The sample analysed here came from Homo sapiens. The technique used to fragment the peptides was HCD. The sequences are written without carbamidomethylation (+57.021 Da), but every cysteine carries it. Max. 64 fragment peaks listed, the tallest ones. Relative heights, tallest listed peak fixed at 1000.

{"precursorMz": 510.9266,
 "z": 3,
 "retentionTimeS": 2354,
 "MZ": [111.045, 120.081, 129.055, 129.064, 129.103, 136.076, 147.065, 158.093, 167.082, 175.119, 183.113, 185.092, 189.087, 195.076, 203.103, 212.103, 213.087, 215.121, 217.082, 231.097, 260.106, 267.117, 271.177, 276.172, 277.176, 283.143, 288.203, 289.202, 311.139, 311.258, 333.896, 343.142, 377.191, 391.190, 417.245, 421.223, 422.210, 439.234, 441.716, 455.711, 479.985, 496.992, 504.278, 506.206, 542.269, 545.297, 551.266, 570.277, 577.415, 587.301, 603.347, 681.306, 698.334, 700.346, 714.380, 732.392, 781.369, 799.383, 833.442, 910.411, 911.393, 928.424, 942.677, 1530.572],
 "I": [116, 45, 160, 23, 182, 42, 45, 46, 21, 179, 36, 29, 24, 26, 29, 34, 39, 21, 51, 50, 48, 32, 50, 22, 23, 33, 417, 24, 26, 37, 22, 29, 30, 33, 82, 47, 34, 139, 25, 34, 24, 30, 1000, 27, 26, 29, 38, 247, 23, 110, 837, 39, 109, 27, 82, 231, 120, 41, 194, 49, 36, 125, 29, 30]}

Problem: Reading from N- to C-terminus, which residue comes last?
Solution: Arginine, written R.

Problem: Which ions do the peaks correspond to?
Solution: y1 175.119 | y2 288.203 | y3 417.245 | y4 504.278 | y5 603.347 | y6 732.392 | y7 833.442 | b2 276.172 | b3 439.234 | b4 570.277 | b5 698.334 | b6 799.383 | b7 928.424 | y1-17 158.093 | y2-17 271.177 | y6-18 714.380 | b3-18 421.223 | b3-17 422.210 | b5-17 681.306 | b6-18 781.369 | b6-18^2 391.190 | b7-18 910.411 | b7-17 911.393 | b7-18^2 455.711 | internal-SE-28 189.087 | internal-TE-28 203.103 | internal-TE-18 213.087 | internal-SE 217.082 | internal-TE 231.097 | internal-MQ 260.106 | internal-FY-28 283.143 | internal-FY 311.139 | imm F 120.081 | imm Y 136.076

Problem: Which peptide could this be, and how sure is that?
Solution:
#1 KFYMQTEVSELR (99%)

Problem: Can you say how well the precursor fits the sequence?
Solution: The calculated m/z is 510.9255, so the error is +2.1 ppm.

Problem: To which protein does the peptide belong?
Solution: Apoptosis-inducing factor 3 (AIFM3, Q96NN9), residues 390 to 401.

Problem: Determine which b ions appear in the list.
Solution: b2, b3, b4, b5, b6 and b7.